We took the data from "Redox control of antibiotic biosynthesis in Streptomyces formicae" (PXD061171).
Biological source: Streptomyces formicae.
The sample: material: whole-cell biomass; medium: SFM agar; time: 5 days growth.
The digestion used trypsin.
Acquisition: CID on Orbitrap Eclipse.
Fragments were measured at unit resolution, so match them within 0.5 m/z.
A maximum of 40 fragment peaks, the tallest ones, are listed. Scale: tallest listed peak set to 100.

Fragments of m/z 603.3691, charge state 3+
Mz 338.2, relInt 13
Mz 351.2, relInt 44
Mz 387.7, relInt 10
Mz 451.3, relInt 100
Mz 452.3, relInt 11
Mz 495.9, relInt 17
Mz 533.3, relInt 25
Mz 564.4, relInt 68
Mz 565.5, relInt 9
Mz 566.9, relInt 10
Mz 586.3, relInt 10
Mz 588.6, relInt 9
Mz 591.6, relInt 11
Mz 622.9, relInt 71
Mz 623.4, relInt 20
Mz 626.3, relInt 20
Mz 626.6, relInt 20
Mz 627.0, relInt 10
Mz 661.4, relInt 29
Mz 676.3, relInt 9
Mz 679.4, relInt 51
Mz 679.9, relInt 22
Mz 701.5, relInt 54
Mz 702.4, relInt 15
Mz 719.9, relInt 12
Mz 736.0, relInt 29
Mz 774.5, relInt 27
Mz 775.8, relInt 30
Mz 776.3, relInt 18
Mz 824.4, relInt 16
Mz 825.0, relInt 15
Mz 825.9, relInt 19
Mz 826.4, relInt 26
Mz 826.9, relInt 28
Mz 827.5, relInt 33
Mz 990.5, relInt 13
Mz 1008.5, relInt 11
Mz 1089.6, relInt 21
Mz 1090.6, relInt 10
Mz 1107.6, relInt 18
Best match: [TMTpro]-AEGVLFSVHLK[TMTpro]
Certainty: 99%
Modified residues: a TMTpro tag on the N-terminus and a TMTpro tag on K11
Formula: C72[13C]14H140N16[15N]4O21
Calculated monoisotopic mass: 1807.0853 Da
Measured neutral mass: 1807.085 Da
Stretches of unproven order: A1-V4, F6-S7
What each peak is:
351.2 → y3 2+
387.7 → b5 2+
451.3 → y1
452.3 → y1 13C
495.9 → b7-H2O 2+
564.4 → y2
565.5 → y2 13C
622.9 → b9 2+
661.4 → b4
679.4 → b10 2+
701.5 → y3
702.4 → y3 13C
774.5 → b5
990.5 → b7-H2O
1008.5 → b7
1107.6 → b8